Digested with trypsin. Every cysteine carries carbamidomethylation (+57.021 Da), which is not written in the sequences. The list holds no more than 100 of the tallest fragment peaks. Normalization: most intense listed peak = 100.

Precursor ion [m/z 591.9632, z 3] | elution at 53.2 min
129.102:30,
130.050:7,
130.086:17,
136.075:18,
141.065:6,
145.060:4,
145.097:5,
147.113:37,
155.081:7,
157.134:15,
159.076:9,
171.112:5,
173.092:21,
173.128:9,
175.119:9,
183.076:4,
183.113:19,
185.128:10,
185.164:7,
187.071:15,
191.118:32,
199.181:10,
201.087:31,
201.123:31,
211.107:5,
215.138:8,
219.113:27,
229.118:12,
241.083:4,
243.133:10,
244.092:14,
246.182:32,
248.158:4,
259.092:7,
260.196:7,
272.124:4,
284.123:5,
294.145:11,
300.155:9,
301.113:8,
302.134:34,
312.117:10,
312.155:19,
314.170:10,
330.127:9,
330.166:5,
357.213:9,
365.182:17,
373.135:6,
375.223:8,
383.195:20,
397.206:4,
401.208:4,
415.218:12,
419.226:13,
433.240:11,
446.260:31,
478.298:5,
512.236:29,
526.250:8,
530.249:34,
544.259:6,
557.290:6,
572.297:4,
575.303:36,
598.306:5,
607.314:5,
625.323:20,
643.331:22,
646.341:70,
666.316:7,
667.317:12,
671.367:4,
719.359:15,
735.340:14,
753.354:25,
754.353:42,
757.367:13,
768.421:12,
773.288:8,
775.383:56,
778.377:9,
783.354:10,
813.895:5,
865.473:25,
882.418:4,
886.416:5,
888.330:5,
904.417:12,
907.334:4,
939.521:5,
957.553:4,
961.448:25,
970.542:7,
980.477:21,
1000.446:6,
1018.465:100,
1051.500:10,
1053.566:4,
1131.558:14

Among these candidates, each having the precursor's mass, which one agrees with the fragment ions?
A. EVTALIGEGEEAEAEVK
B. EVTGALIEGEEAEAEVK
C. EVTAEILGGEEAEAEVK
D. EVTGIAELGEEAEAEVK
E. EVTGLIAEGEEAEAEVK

C, which is EVTAEILGGEEAEAEVK. Matched ions (b and y): 12 for A, 11 for B, 16 for C, 11 for D and 11 for E.

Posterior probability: 0.99
Peak annotations:
y1-H2O 129.102
y1-NH3 130.086
TA-CO internal 145.097
y1 147.113
TA-H2O internal 155.081
GE-CO internal 159.076
LG internal 171.112
TA internal 173.092
AE-H2O internal 183.076
GE internal 187.071
AE internal 201.087
a2 201.123
b2-H2O 211.107
EI-CO internal 215.138
b2 229.118
EE-H2O internal 241.083
EI internal 243.133
GGE internal 244.092
y2 246.182
EE internal 259.092
AEA internal 272.124
TAE-H2O internal 284.123
AEV internal 300.155
TAE internal 302.134
EEA-H2O internal 312.117
b3-H2O 312.155
AEI internal 314.170
EEA internal 330.127
b3 330.166
y3-H2O 357.213
GGEE internal 373.135
y3 375.223
b4-H2O 383.195
b4 401.208
TAEI internal 415.218
y4 446.260
b5-H2O 512.236
b5 530.249
y5-H2O 557.290
y5 575.303
b6-H2O 625.323
b6 643.331
y6 646.341
y7-H2O 757.367
y7 775.383
y8-H2O 886.416
y8 904.417
y9 961.448
y10 1018.465
y11 1131.558